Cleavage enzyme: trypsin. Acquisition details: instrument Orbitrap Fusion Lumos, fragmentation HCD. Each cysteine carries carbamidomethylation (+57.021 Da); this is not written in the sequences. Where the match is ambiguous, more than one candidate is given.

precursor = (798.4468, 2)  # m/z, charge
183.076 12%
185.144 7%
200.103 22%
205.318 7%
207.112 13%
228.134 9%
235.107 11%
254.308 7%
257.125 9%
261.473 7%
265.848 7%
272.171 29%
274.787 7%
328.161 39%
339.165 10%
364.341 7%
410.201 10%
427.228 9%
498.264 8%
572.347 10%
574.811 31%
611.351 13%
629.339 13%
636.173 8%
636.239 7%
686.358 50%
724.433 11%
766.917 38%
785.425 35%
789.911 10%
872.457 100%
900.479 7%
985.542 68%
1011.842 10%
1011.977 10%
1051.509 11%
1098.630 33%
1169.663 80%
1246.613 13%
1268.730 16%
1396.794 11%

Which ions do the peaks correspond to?
272.17 y2
629.34 y6
686.36 y7
785.43 y8
872.46 y9
985.54 y10
1098.63 y11
1169.66 y12
1268.73 y13
1396.79 y14
200.10 b2
328.16 b3
427.23 b4
498.26 b5
611.35 b6
724.43 b7
183.08 b2-NH3
410.20 b4-NH3
228.13 int QV
257.13 int QQ

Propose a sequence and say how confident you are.
1. AQQVALLSVGSAAQPR - 99%

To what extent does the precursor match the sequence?
Using the theoretical m/z of 798.4468, one obtains an error of 0.0 ppm.

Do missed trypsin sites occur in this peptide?
None present.

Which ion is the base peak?
m/z 872.457 is y9: the last 9 residues (SVGSAAQPR), charge 1+.

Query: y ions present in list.
y2, y6, y7, y8, y9, y10, y11, y12, y13 and y14.